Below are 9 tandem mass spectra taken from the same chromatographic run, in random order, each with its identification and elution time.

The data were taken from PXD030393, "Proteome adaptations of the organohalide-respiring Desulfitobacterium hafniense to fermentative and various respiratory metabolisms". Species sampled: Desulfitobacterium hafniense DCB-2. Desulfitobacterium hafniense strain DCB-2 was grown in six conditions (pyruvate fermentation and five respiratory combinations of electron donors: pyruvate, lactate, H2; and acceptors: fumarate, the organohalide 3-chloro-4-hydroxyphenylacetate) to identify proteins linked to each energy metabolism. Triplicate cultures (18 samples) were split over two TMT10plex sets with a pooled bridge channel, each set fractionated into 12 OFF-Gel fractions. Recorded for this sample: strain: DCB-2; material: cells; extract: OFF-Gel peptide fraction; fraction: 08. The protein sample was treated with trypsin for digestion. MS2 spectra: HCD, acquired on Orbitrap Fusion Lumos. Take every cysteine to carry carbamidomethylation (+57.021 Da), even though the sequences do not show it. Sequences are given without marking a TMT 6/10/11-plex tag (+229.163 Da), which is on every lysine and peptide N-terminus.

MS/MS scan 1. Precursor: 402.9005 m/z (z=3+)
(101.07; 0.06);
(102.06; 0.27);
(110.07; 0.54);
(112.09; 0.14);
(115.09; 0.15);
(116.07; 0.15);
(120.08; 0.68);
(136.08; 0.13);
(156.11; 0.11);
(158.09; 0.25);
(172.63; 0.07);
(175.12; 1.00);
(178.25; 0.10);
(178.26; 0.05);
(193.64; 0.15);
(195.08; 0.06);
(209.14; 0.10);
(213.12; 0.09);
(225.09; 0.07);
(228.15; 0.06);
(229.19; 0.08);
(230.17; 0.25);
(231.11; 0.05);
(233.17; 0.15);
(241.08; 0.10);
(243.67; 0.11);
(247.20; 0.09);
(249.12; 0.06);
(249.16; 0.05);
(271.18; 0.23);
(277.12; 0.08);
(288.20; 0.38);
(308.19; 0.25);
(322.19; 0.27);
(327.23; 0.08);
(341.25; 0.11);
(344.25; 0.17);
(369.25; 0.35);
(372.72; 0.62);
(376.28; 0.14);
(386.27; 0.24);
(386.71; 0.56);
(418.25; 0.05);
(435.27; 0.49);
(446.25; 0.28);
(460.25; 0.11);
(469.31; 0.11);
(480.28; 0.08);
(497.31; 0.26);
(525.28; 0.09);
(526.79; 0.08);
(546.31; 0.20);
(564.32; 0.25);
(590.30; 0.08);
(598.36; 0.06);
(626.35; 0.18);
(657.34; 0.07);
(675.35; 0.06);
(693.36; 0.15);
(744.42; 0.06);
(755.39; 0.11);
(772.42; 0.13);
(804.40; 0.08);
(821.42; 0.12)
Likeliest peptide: RQEEFLR
Estimated confidence: firm, 99%
Alternatives: none in contention
Annotated peaks:
101.07,imm(Q)
102.06,imm(E)
112.09,imm(R-NH3)
120.08,imm(F)
158.09,y1-NH3
175.12,y1
193.64,b1++
230.17,intact tag
249.12,int(EF-CO)
249.16,b2-NH3++
271.18,y2-NH3
277.12,int(EF)
288.20,y2
322.19,b3++
386.27,b1
386.71,b4++
418.25,y3-NH3
435.27,y3
460.25,b5++
497.31,b2-NH3
546.31,y4-H2O
564.32,y4
626.35,b3-NH3
675.35,y5-H2O
693.36,y5
744.42,a4
755.39,b4-NH3
772.42,b4
804.40,y6-NH3
821.42,y6
RT: 55.7 min

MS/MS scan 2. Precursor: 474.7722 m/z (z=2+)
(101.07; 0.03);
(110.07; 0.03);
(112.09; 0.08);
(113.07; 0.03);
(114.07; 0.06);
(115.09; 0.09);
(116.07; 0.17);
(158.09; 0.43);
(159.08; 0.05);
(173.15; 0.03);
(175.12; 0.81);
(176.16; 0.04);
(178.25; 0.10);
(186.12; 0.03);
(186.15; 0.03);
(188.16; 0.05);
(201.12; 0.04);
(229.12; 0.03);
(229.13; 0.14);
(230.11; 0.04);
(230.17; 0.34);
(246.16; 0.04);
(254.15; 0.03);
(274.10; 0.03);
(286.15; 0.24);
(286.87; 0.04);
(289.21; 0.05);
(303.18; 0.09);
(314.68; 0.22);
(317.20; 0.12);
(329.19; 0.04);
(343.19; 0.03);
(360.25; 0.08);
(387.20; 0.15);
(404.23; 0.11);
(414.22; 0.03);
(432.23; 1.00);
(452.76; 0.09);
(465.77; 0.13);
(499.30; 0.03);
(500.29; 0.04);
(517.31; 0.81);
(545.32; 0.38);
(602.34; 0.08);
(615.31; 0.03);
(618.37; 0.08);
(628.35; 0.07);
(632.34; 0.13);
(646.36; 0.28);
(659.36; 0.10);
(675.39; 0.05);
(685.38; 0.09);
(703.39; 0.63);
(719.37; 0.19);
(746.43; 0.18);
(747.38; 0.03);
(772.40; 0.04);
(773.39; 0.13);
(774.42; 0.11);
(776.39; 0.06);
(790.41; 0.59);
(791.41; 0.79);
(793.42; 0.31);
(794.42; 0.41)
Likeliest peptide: SDLTGAR
Estimated confidence: firm, 99%
Alternatives: none in contention
Annotated peaks:
112.09,imm(R-NH3)
158.09,y1-NH3
159.08,int(TG)
175.12,y1
201.12,int(DL-CO)
229.12,int(DL)
229.13,y2-NH3
230.11,int(TGA)
230.17,intact tag
246.16,y2
286.15,y3-NH3
289.21,a1
303.18,y3
317.20,b1
387.20,y4-NH3
404.23,y4
414.22,b2-H2O
432.23,b2
465.77,parent-H2O++
499.30,y5-H2O
500.29,y5-NH3
517.31,y5
545.32,b3
615.31,y6-NH3
618.37,a4
628.35,b4-H2O
632.34,y6
646.36,b4
675.39,a5
685.38,b5-H2O
703.39,b5
746.43,a6
774.42,b6
RT: 49.8 min

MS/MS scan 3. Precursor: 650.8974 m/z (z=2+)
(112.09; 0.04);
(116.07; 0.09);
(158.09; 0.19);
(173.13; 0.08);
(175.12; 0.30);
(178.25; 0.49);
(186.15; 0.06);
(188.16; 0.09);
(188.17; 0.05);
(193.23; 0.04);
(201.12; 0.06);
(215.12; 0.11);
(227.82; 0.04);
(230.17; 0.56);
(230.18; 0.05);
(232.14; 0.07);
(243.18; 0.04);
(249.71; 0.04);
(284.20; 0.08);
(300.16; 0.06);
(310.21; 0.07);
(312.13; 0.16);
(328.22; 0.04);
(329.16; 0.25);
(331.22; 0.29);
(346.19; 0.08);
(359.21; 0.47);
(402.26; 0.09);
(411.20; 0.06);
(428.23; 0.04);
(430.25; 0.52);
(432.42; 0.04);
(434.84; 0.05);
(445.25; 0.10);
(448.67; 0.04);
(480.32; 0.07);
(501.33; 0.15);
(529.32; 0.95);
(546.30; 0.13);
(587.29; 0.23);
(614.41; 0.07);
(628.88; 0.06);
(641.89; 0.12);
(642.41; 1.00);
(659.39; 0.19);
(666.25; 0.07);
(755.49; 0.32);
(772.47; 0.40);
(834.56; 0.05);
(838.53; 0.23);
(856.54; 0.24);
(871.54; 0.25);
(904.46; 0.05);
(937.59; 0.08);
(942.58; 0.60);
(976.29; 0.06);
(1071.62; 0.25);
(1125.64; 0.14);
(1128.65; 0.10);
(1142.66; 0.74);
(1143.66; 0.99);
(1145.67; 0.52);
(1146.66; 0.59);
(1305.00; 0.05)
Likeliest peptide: EAVIITVNGR
Estimated confidence: firm, 99%
Alternatives: none in contention
Annotated peaks:
112.09,imm(R-NH3)
158.09,y1-NH3
173.13,int(TV-CO)
175.12,y1
201.12,int(TV)
215.12,y2-NH3
230.17,intact tag
232.14,y2
284.20,int(AVI)
310.21,int(IIT-H2O)
328.22,int(IIT)
329.16,y3-NH3
331.22,a1
346.19,y3
359.21,b1
402.26,a2
428.23,y4-NH3
430.25,b2
445.25,y4
501.33,a3
529.32,b3
546.30,y5
614.41,a4
641.89,parent-H2O++
642.41,b4
659.39,y6
755.49,b5
772.47,y7
838.53,b6-H2O
856.54,b6
871.54,y8
937.59,b7-H2O
942.58,y9
RT: 78.7 min

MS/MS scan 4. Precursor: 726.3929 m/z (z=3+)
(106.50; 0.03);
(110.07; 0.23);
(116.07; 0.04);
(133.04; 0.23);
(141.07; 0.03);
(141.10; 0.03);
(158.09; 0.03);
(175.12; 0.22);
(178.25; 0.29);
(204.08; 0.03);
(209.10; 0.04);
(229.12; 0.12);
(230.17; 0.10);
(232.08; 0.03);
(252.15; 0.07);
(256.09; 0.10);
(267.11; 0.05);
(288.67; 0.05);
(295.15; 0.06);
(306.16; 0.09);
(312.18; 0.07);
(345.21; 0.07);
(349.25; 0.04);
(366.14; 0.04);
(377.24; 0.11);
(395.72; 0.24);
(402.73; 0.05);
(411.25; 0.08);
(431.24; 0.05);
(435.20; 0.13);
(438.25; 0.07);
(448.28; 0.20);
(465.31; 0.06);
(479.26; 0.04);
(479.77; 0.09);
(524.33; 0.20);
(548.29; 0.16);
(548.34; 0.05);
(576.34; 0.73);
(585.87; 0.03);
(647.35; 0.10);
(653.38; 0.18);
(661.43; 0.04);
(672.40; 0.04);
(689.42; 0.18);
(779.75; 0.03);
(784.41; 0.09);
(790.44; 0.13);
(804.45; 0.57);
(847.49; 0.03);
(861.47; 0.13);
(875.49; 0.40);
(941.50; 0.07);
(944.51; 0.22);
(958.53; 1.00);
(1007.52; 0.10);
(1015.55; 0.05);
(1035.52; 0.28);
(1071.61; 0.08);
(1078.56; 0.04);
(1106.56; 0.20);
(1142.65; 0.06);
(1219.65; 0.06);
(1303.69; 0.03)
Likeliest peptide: FAQLDACALPAHELVHR
Estimated confidence: firm, 99%
Alternatives: none in contention
Annotated peaks:
110.07,imm(H)
133.04,imm(C(cam))
158.09,y1-NH3
175.12,y1
204.08,int(AC-CO)
209.10,int(AH)
229.12,int(LD)
230.17,intact tag
232.08,int(AC)
267.11,int(HE)
295.15,y2-NH3
306.16,int(PAH)
312.18,y2
349.25,a1
377.24,b1
395.72,y6++
411.25,y3
431.24,y7++
435.20,int(PAHE)
448.28,b2
479.26,int(HELV)
479.77,y8++
524.33,y4
548.29,int(PAHEL)
548.34,a3
576.34,b3
647.35,int(PAHELV)
653.38,y5
661.43,a4
672.40,b4-NH3
689.42,b4
790.44,y6
804.45,b5
847.49,a6
861.47,y7
875.49,b6
941.50,y8-NH3
958.53,y8
1007.52,a7
1035.52,b7
1071.61,y9
1078.56,a8
1106.56,b8
1142.65,y10
1219.65,b9
RT: 86.8 min

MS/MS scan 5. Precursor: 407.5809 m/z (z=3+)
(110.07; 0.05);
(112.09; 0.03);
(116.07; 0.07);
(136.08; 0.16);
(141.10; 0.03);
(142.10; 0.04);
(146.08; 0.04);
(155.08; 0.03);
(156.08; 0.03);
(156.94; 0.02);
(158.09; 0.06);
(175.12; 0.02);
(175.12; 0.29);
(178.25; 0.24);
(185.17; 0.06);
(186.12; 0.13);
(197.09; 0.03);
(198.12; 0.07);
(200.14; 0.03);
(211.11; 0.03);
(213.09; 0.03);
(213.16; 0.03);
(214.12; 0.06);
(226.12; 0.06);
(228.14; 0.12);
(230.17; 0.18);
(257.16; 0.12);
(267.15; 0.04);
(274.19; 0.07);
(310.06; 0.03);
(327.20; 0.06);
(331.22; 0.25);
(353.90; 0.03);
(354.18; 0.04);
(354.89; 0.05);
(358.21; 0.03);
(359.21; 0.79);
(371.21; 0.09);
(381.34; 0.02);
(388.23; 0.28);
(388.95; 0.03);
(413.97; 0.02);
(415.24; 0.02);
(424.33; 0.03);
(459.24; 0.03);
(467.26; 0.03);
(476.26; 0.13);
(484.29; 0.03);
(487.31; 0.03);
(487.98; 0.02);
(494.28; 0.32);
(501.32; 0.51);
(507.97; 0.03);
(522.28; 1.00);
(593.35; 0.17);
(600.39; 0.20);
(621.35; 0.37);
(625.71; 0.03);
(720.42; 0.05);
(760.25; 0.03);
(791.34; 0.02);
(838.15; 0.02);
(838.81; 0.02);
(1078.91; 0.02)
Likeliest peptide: EYVVLNVR
Estimated confidence: firm, 99%
Alternatives: none in contention
Annotated peaks:
112.09,imm(R-NH3)
136.08,imm(Y)
158.09,y1-NH3
175.12,y1
185.17,int(VL-CO)
186.12,int(NV-CO)
200.14,int(LN-CO)
213.16,int(VL)
214.12,int(NV)
228.14,int(LN)
230.17,intact tag
257.16,y2-NH3
274.19,y2
327.20,int(VLN)
331.22,a1
359.21,b1
371.21,y3-NH3
388.23,y3
484.29,y4-NH3
494.28,a2
501.32,y4
522.28,b2
593.35,a3
600.39,y5
621.35,b3
720.42,b4
RT: 83.3 min

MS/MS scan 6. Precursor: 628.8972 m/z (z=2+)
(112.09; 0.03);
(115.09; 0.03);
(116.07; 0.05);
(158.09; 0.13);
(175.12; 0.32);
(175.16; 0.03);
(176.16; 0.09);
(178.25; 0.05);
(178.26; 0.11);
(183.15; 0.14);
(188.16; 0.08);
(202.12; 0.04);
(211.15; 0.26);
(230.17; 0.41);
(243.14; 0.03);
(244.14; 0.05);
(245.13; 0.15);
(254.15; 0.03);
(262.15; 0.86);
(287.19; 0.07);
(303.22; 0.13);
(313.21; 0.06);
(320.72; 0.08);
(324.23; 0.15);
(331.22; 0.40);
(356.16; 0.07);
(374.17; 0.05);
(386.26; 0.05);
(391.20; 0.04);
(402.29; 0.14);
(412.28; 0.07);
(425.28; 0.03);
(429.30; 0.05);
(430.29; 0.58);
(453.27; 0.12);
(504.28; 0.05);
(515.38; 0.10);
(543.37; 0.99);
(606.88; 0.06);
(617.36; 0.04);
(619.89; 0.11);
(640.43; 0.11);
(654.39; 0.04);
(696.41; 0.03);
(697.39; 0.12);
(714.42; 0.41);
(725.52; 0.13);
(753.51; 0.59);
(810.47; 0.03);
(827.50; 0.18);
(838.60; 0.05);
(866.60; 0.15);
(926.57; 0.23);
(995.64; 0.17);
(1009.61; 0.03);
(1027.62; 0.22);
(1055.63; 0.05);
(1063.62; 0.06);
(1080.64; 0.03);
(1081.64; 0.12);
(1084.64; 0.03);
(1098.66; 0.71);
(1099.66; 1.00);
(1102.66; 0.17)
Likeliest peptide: TVLPLIESR
Estimated confidence: firm, 99%
Alternatives: none in contention
Annotated peaks:
112.09,imm(R-NH3)
158.09,y1-NH3
175.12,y1
183.15,int(LP-CO)
211.15,int(LP)
230.17,intact tag
243.14,int(IE)
244.14,y2-H2O
245.13,y2-NH3
262.15,y2
303.22,a1
324.23,int(LPL)
331.22,b1
374.17,y3-NH3
391.20,y3
402.29,a2
412.28,b2-H2O
430.29,b2
453.27,int(PLIE)
504.28,y4
515.38,a3
543.37,b3
617.36,y5
619.89,parent-H2O++
640.43,b4
696.41,y6-H2O
697.39,y6-NH3
714.42,y6
725.52,a5
753.51,b5
810.47,y7-NH3
827.50,y7
838.60,a6
866.60,b6
926.57,y8
995.64,b7
RT: 94.7 min

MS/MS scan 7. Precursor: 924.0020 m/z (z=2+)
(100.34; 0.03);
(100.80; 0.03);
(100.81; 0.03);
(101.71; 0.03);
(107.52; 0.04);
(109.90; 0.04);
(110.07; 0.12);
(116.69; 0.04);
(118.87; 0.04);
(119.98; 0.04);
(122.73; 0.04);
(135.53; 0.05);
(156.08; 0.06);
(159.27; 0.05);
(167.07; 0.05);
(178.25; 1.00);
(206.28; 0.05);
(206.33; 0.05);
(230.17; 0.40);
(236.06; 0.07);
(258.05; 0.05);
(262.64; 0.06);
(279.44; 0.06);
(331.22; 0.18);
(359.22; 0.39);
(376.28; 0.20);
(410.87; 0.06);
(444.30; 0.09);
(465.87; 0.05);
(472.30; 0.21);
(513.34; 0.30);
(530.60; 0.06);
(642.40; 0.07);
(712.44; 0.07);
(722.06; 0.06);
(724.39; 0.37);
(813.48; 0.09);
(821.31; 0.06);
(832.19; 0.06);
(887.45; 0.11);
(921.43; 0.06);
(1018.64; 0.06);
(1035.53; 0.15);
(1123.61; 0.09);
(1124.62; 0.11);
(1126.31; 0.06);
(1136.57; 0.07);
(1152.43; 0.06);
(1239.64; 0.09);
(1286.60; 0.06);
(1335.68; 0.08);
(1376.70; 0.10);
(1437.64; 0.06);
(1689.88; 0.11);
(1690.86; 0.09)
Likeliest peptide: ELHDYFTAQHK
Estimated confidence: firm, 99%
Alternatives: none in contention
Annotated peaks:
110.07,imm(H)
230.17,intact tag
331.22,a1
359.22,b1
376.28,y1
444.30,a2
472.30,b2
513.34,y2
712.44,y4
724.39,b4
813.48,y5
887.45,b5
1123.61,y7
1124.62,y7 M+1
RT: 69.9 min

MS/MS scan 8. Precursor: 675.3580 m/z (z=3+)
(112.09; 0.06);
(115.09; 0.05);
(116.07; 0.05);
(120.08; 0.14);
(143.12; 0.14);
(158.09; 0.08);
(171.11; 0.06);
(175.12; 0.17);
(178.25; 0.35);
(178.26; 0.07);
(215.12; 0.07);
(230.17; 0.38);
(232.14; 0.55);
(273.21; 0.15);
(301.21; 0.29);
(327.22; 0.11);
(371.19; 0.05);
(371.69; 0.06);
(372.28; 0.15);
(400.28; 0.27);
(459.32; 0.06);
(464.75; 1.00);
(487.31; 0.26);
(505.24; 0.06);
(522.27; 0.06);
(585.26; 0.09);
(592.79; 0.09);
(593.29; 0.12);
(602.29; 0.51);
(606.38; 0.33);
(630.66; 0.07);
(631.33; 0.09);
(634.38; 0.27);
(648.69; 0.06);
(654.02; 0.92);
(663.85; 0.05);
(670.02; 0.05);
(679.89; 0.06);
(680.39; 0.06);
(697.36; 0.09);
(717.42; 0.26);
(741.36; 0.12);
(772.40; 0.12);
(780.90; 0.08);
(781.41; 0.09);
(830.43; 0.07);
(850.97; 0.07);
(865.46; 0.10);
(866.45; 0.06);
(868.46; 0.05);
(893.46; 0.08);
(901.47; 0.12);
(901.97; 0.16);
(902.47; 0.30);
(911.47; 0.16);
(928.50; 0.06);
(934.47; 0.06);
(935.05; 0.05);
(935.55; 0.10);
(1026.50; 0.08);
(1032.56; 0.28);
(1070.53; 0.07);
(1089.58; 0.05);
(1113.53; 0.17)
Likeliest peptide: AVSFM(+15.99)LSDGIRPGSEGR
Estimated confidence: firm, 99%
Alternatives: none in contention
Annotated peaks:
112.09,imm(R-NH3)
120.08,imm(F)
143.12,int(GI-CO)
158.09,y1-NH3
171.11,int(GI)
175.12,y1
215.12,y2-NH3
230.17,intact tag
232.14,y2
273.21,a1
301.21,b1
327.22,int(GIR)
371.19,y7-NH3++
372.28,a2
400.28,b2
459.32,a3
464.75,y9++
487.31,b3
505.24,y5
522.27,y10++
585.26,y6-NH3
602.29,y6
606.38,a4
634.38,b4
654.02,parent-CH4SO+++
717.42,b5-CH4SO
741.36,y7-NH3
911.47,y9-NH3
928.50,y9
1026.50,y10-NH3
1032.56,b8-CH4SO
1089.58,b9-CH4SO
1113.53,y11-NH3
RT: 82.6 min

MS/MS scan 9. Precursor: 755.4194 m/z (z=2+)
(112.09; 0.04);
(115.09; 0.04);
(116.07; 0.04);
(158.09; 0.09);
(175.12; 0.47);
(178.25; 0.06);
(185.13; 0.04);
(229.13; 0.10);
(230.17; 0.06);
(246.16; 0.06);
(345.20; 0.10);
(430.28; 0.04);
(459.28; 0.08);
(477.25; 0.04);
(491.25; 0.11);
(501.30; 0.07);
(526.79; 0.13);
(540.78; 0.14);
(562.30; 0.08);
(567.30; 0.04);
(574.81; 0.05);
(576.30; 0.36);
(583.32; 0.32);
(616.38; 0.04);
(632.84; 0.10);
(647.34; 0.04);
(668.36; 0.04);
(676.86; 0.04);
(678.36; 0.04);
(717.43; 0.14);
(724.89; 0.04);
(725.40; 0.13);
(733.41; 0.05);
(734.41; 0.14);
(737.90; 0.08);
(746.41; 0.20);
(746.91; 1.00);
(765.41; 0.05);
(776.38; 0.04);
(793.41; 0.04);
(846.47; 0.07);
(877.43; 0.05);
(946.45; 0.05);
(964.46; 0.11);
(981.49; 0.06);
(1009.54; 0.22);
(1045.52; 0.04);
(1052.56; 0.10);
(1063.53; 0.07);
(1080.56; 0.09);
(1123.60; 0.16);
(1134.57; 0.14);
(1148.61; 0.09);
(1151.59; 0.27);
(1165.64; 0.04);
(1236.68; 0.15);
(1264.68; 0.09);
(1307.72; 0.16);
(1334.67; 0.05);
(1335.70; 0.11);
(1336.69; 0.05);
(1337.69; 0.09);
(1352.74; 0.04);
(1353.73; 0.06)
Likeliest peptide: DRYETSVAIAR
Estimated confidence: firm, 99%
Alternatives: none in contention
Annotated peaks:
112.09,imm(R-NH3)
158.09,y1-NH3
175.12,y1
185.13,int(AI)
229.13,y2-NH3
230.17,intact tag
246.16,y2
345.20,b1
430.28,y4
491.25,b6++
501.30,b2
540.78,b7++
567.30,b8-H2O++
574.81,y10-NH3++
576.30,b8++
583.32,y10++
616.38,y6
632.84,b9++
647.34,b3-NH3
668.36,b10++
717.43,y7
746.41,parent-H2O++
746.91,parent-NH3++
765.41,a4
776.38,b4-NH3
793.41,b4
846.47,y8
877.43,b5-NH3
964.46,b6-NH3
981.49,b6
1009.54,y9
1052.56,a7
1063.53,b7-NH3
1080.56,b7
1123.60,a8
1134.57,b8-NH3
1148.61,y10-NH3
1151.59,b8
1165.64,y10
1236.68,a9
1264.68,b9
RT: 60.3 min